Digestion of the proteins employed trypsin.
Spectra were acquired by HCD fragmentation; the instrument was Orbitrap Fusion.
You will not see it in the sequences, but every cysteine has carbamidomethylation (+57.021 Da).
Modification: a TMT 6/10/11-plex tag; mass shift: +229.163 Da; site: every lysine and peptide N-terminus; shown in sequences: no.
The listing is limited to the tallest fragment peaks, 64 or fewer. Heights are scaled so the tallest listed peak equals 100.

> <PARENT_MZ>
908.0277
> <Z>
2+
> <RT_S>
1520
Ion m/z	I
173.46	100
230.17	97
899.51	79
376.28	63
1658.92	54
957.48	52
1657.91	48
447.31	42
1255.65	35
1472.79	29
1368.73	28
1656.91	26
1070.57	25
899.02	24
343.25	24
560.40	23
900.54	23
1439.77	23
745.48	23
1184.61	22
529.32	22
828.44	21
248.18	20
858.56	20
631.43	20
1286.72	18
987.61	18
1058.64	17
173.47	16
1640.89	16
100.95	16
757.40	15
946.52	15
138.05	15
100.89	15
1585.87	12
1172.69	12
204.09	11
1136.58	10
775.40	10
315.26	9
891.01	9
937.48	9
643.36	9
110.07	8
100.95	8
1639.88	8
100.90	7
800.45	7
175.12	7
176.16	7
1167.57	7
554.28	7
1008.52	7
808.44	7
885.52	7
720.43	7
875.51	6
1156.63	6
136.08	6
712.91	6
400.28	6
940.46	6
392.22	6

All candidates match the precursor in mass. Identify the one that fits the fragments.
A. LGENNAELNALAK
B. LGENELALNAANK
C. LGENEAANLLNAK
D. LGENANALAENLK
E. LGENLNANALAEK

Choice A (LGENNAELNALAK). The b and y ions that match come to 23 for A, 9 for B, 11 for C, 11 for D and 9 for E.

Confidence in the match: 99%
Annotated peaks:
whole tag 230.17
parent-NH3++ 899.51
y1 376.28
b7 957.48
y2 447.31
b10 1255.65
y12 1472.79
b11 1368.73
b8 1070.57
parent-H2O++ 899.02
b1 343.25
y3 560.40
b12 1439.77
y5 745.48
b9 1184.61
b3 529.32
b6 828.44
y6 858.56
y4 631.43
y10 1286.72
y7 987.61
y8 1058.64
b5 757.40
y9 1172.69
a1 315.26
b4 643.36
a6 800.45
b9-NH3 1167.57
b2 400.28
b7-NH3 940.46